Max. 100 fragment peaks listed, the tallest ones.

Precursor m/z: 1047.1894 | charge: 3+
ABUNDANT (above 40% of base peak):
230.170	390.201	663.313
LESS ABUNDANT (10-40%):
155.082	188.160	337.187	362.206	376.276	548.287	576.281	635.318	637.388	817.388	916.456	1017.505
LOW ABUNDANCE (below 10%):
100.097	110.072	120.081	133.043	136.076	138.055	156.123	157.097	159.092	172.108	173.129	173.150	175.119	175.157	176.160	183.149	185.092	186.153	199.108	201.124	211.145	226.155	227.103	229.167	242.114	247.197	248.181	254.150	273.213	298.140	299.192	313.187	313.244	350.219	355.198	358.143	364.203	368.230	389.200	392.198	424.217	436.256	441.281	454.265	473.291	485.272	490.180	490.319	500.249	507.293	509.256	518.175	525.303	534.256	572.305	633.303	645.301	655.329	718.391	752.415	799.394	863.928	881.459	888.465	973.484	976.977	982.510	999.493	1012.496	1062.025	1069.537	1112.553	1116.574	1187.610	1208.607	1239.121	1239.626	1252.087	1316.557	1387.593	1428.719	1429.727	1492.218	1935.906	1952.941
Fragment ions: 376.276 y1, 490.319 y2, 637.388 y3, 752.415 y4, 881.459 y5, 982.510 y6, 1069.537 y7, 718.391 y10++, 863.928 y12++, 1952.941 y14, 976.977 y14++, 1012.496 y15++, 1062.025 y16++, 1112.553 y17++, 1239.121 y20++, 390.201 b1, 576.281 b2, 663.313 b3, 817.388 b5, 916.456 b6, 1017.505 b7, 1116.574 b8, 1187.610 b9, 1252.087 b20++, 473.291 y2-NH3, 1208.607 y8-NH3, 1935.906 y14-NH3, 645.301 b3-H2O, 999.493 b7-H2O, 362.206 a1, 548.287 a2, 635.318 a3, 888.465 a6, 155.082 int(PG), 157.097 int(GV), 173.129 int(VT-CO), 183.149 int(PI-CO), 185.092 int(SP), 199.108 int(PE-CO), 201.124 int(VT), 211.145 int(PI), 227.103 int(PE), 242.114 int(SPG), 254.150 int(PGV), 298.140 int(APE), 355.198 int(PGVT), 358.143 int(PEM), 454.265 int(PGVTV), 518.175 int(PEMC(cam)), 525.303 int(PGVTVA), 120.081 imm. F, 133.043 imm. C(cam), 159.092 imm. W, 230.170 intact tag, 1239.626 y20++ isotope
Proposed sequence: (tmt)-C(cam)WSPGVTVAPEMC(cam)PIRSTEDFNK(tmt)
Posterior probability: 99%
Modifications: a TMT 6/10/11-plex tag on the N-terminus, carbamidomethylation on C1, carbamidomethylation on C13 and a TMT 6/10/11-plex tag on K23
Precursor neutral mass: 3138.546 Da

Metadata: Species sampled: Mus musculus. Protease: trypsin. Spectra were acquired on Q Exactive HF.